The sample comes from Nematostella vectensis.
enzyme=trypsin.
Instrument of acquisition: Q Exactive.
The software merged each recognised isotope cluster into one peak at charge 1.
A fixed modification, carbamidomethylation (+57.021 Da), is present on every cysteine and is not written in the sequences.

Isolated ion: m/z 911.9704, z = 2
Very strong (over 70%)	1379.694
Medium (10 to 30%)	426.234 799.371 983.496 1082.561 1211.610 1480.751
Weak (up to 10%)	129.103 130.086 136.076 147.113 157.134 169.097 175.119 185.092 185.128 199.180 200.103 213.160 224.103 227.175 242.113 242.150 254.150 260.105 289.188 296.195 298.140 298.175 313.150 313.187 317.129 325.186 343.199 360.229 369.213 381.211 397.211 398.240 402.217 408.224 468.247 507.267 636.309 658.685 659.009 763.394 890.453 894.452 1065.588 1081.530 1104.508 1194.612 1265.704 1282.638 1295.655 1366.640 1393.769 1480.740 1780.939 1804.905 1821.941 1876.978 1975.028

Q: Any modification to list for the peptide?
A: None.

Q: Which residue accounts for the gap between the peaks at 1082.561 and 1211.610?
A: With a residue mass of 129.043, glutamate (E) matches the gap of 129.049.

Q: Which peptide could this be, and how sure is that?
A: ALGTTPAEVALYEFNAR
Posterior probability: 99%

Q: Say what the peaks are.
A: 175.119 y1 +R | 507.267 y4 +FNA | 636.309 y5 +E | 799.371 y6 +Y | 983.496 y8 +AL | 1082.561 y9 +V | 1211.610 y10 +E | 1282.638 y11 +A | 1379.694 y12 +P | 1480.740 y13 +T | 185.128 b2 +AL | 242.150 b3 +G | 343.199 b4 +T | 894.452 y7-H2O | 325.186 b4-H2O | 426.234 b5-H2O | 157.134 a2 | 169.097 internal-PA | 298.140 internal-PAE | 397.211 internal-PAEV | 468.247 internal-PAEVA | 136.076 imm Y

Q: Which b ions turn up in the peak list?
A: b2, b3 and b4.

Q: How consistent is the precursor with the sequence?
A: With a calculated m/z of 911.9703, the error comes to +0.1 ppm.

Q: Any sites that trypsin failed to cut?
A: None were missed.

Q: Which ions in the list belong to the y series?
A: y1, y4, y5, y6, y8, y9, y10, y11, y12 and y13.